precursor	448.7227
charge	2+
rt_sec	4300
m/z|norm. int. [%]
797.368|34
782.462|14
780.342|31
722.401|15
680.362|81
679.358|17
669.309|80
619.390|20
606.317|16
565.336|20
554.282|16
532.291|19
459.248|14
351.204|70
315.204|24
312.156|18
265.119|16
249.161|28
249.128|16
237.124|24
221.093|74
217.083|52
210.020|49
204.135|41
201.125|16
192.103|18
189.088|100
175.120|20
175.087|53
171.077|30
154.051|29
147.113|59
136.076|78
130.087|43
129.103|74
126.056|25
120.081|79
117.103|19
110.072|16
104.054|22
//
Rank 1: SEDTIFGK [0.99]
Calculated monoisotopic mass: 895.4287 Da; Mass error: +2.4 ppm; Explained intensity: 42%; Cleavages seen: 5 of 7; Protein: Histidine triad nucleotide binding protein 1, isoform A (HINT1, Q8STA5); Taxon: Drosophila melanogaster; Specificity: one end was not made by the enzyme; Order not fixed by the main ion series: S1-E2, T4-I5
Ions assigned: a2+ (189.088) | y6+ (680.362) | immonium F (120.081) | y1-H2O+ (129.103) | y3+ (351.204) | y1+ (147.113) | b2+ (217.083) | y1-NH3+ (130.087) | y2+ (204.135) | y5+ (565.336)

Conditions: Organism: Drosophila melanogaster. Peptides were produced with trypsin as the protease. Fragmentation type: HCD.